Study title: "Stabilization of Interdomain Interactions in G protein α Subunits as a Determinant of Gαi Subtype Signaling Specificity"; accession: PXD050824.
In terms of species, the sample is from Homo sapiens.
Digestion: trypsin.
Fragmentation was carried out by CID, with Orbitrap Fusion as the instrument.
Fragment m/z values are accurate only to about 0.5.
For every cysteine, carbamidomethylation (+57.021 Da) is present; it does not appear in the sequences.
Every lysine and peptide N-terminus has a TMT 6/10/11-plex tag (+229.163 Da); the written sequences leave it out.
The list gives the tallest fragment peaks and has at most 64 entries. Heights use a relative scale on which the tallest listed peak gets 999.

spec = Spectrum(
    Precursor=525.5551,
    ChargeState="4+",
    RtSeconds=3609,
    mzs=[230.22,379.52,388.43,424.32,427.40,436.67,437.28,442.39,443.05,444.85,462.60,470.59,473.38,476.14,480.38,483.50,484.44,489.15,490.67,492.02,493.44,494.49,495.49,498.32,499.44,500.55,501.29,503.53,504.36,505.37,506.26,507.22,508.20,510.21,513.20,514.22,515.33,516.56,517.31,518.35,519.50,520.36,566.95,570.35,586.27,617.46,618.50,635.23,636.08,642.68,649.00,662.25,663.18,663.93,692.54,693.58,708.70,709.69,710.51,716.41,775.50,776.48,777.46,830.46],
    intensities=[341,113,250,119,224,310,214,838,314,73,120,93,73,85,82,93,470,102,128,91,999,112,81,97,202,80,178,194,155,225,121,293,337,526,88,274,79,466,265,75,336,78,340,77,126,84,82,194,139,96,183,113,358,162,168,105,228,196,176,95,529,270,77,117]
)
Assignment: LRSHEDTVRLSAEK (0.90)
Modifications: only the fixed ones
Theoretical neutral mass: 2098.1900 Da
Matched intensity: 21%
Bonds covered: 6 of 13
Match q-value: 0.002
Taxon: Homo sapiens
Identified fragments:
ion	m/z
b9(3+)	442.39
b6(2+)	484.44
y7(2+)	516.56
y8(2+)	566.95
y2	505.37
b2	499.44
b3	586.27
b2 M+1	500.55